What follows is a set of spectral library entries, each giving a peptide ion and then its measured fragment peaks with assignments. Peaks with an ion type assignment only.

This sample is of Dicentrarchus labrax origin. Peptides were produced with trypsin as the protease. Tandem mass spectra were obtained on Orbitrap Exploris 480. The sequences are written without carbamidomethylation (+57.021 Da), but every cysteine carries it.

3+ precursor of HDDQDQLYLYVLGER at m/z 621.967
136.076/100 (Imm-Y)
171.113/2 (int. LG)
175.119/12 (y1)
244.095/2 (int. DQ)
249.160/7 (int. LY-28)
253.094/2 (b2)
277.155/4 (int. LY)
306.107/3 (b5(2+))
344.158/3 (y3-17)
361.183/16 (y3)
370.135/6 (b6(2+))
426.680/4 (b7(2+))
457.245/2 (y4-17)
474.268/16 (y4)
496.179/3 (b4)
573.337/18 (y5)
611.206/7 (b5)
736.399/33 (y6)
739.264/24 (b6)
824.359/4 (a7)
849.484/22 (y7)
852.348/26 (b7)
987.423/2 (a8)
1012.545/13 (y8)
1015.410/14 (b8)
1125.627/2 (y9)
1128.501/7 (b9)
1291.560/3 (b10)
Confidence in the match: high

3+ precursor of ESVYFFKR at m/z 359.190
120.081/34 (Imm-F)
136.076/100 (Imm-Y)
175.119/20 (y1)
199.071/8 (b2-18)
299.179/24 (y4(2+))
303.213/9 (y2)
380.710/48 (y5(2+))
450.283/43 (y3)
597.350/40 (y4)
760.408/18 (y5)
Confidence in the match: high

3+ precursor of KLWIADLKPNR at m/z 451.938
159.092/9 (Imm-W)
175.119/14 (y1)
193.612/6 (y3(2+))
214.191/2 (a2)
224.176/4 (b2-18)
225.160/3 (b2-17)
242.186/11 (b2)
249.146/2 (y4-17(2+))
257.660/5 (y4(2+))
272.139/3 (y2-17)
272.176/30 (int. LW-28)
289.163/4 (y2)
300.171/22 (int. LW)
314.200/16 (y5(2+))
368.207/3 (y3-18)
369.191/6 (y3-17)
371.208/3 (int. WIA)
386.215/100 (y3)
407.233/12 (y7(2+))
411.239/3 (b3-17)
413.253/3 (int. LWI)
428.264/5 (b3)
446.265/4 (precursor-17(3+))
463.773/12 (y8(2+))
486.237/6 (int. WIAD)
514.308/13 (y4)
524.321/2 (b4-17)
541.351/6 (b4)
548.303/6 (y9-17(2+))
556.813/16 (y9(2+))
612.387/3 (b5)
613.356/10 (y10(2+))
627.395/13 (y5)
709.408/2 (b6-18)
710.391/3 (b6-17)
727.415/12 (b6)
742.421/12 (y6)
796.437/2 (y7-17)
813.458/35 (y7)
823.475/2 (b7-17)
840.499/4 (b7)
926.544/15 (y8)
Confidence in the match: high

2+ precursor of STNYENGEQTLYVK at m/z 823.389
129.102/100 (y1-18)
130.087/28 (y1-17)
136.075/48 (Imm-Y)
147.113/63 (y1)
161.092/20 (a2)
171.076/34 (b2-18)
187.072/11 (int. GE)
189.087/40 (b2)
216.097/11 (int. TN)
246.181/53 (y2)
250.118/59 (int. NY-28)
278.114/24 (int. NY)
285.119/38 (b3-18)
293.113/11 (int. YE)
303.130/42 (b3)
407.156/21 (int. NYE)
409.244/60 (y3)
438.200/23 (a4)
466.190/17 (b4)
522.331/18 (y4)
578.214/8 (b5-17)
595.236/9 (b5)
623.376/30 (y5)
751.427/26 (y6)
880.488/13 (y7)
937.498/66 (y8)
1034.519/16 (y9-17)
1051.540/94 (y9)
1163.570/21 (y10-17)
1180.587/94 (y10)
1343.655/39 (y11)
1457.708/13 (y12)
Confidence in the match: high

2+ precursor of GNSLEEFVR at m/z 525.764
120.081/13 (Imm-F)
144.077/3 (a2)
155.045/17 (b2-17)
158.092/2 (y1-17)
172.072/33 (b2)
173.128/18 (int. SL-28)
175.119/29 (y1)
183.113/2 (int. SL-18)
201.123/6 (int. SL)
215.139/3 (int. LE-28)
231.109/3 (a3)
241.093/29 (b3-18)
242.075/8 (b3-17)
243.134/2 (int. LE)
257.161/3 (y2-17)
259.104/18 (b3)
274.187/7 (y2)
354.176/3 (b4-18)
355.161/4 (b4-17)
404.227/3 (y3-17)
421.255/20 (y3)
431.230/3 (y7-18(2+))
532.290/3 (y4-18)
550.299/41 (y4)
661.331/14 (y5-18)
679.341/100 (y5)
792.425/33 (y6)
861.454/3 (y7-18)
879.457/42 (y7)
Confidence in the match: high

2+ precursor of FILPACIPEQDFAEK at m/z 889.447
120.081/65 (Imm-F)
129.102/32 (y1-18)
130.086/10 (y1-17)
133.043/13 (Imm-C(cam))
141.103/12 (int. PA-28)
147.113/19 (y1)
169.098/13 (int. PA)
183.150/8 (int. LP-28)
211.144/14 (int. LP)
227.176/6 (int. IL)
233.165/57 (a2)
261.160/55 (b2)
329.128/38 (int. PAC)
494.265/8 (y4)
702.829/14 (y12(2+))
759.372/11 (y13(2+))
866.396/6 (y7)
963.445/100 (y8)
1076.531/14 (y9)
1236.557/15 (y10)
1307.605/11 (y11)
1404.653/42 (y12)
Confidence in the match: high